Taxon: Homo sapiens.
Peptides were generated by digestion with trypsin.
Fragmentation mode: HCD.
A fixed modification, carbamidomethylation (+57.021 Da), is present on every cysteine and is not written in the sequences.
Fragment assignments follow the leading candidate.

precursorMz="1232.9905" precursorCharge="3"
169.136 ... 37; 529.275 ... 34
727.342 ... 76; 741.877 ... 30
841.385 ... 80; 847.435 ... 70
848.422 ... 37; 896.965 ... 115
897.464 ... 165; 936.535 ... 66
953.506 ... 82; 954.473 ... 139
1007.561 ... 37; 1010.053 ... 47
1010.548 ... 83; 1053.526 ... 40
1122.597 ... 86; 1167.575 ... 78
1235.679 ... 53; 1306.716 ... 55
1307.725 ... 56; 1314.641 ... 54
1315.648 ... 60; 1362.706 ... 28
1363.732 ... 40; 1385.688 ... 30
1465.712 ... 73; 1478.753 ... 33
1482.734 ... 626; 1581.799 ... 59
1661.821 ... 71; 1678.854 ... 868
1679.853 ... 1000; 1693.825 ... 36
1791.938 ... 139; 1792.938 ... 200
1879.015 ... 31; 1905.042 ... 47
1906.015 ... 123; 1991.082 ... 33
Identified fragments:
internal-PAFNV: 529.275
y8: 727.342
y15++: 741.877
y9: 841.385
b16++: 847.435
b17++: 896.965
b17++ M+1: 897.464
b8: 936.535
b18++: 953.506
y10: 954.473
b9: 1007.561
b19++: 1010.053
b19++ M+1: 1010.548
y11: 1053.526
b10: 1122.597
y12: 1167.575
b11: 1235.679
b12: 1306.716
b12 M+1: 1307.725
y13: 1314.641
y13 M+1: 1315.648
b13: 1363.732
y14: 1385.688
y15-NH3: 1465.712
y15: 1482.734
y16: 1581.799
y17-NH3: 1661.821
y17: 1678.854
y17 M+1: 1679.853
b16: 1693.825
y18: 1791.938
b17: 1792.938
y19: 1905.042
b18: 1906.015
Top candidate: GVPLYRHIADLAGNSEVILPVPAFNVINGGSHAGNK [0.99]
Modifications: none
Mass error: -1.1 ppm
Backbone bonds with an ion: 19 of 35
Organism: Homo sapiens
Neutral mass: 3695.950 Da
Residues whose order the peaks leave open: G1-I8, N14-E16, G29-K36